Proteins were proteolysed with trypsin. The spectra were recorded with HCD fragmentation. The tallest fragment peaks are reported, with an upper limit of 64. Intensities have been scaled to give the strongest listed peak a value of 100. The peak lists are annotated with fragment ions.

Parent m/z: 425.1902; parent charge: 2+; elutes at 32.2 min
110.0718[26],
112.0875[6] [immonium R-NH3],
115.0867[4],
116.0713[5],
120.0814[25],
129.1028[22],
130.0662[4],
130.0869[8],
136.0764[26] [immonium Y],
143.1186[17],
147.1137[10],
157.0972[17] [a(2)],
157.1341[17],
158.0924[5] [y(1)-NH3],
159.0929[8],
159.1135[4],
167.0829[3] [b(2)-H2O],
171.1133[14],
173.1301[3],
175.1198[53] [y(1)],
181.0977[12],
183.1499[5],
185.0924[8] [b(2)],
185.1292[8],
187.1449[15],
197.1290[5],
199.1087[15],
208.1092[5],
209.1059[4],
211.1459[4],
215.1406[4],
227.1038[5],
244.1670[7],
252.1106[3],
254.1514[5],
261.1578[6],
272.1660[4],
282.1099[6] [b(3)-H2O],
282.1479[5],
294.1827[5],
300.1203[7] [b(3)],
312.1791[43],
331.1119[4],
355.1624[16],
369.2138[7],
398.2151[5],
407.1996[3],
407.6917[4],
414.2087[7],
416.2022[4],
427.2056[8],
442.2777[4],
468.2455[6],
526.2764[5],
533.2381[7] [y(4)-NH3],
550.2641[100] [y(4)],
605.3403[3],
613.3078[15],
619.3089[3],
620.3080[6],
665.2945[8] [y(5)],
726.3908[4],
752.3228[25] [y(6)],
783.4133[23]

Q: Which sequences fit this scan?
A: PSDPYDR 0.90

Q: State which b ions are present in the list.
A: b2 and b3.

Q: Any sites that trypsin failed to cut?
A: No.

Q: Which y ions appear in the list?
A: y1, y4, y5 and y6.

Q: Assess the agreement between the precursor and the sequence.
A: From the calculated m/z, 425.1905, an error of -0.7 ppm follows.